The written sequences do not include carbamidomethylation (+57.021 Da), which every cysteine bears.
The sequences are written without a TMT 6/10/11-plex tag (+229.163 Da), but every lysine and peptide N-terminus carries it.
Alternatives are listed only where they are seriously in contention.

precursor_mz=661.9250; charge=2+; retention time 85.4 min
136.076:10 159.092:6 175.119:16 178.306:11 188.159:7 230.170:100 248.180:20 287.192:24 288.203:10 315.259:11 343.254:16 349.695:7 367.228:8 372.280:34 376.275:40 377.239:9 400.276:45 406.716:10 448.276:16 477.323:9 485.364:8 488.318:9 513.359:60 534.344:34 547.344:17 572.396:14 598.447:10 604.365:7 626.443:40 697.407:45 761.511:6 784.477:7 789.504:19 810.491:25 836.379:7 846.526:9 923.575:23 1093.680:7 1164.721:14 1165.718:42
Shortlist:
* GILLYGTK (near certain)
Monoisotopic mass: 1321.8375 Da
Mass error: -1.6 ppm
Bonds covered: 7 of 7
From protein: Very long-chain specific acyl-CoA dehydrogenase, mitochondrial (Acadvl, P50544)
Residues: 189-196
Precursor neutral mass: 1321.835 Da
Residues the ladder does not order: none
Peak identities: 230.170 is whole tag, 513.359 is b3, 400.276 is b2, 697.407 is y4, 626.443 is b4, 376.275 is y1, 534.344 is y3, 372.280 is a2, 810.491 is y5, 287.192 is b1, 923.575 is y6, 789.504 is b5, 598.447 is a4, 136.076 is imm. Y, 846.526 is b6, 477.323 is y2, 485.364 is a3, 761.511 is a5

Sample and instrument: The analysed material came from Mus musculus. Conditions of this sample: material: jejunal tissue. Peptides were generated by digestion with trypsin. MS2 spectra: HCD, acquired on Orbitrap Fusion Lumos.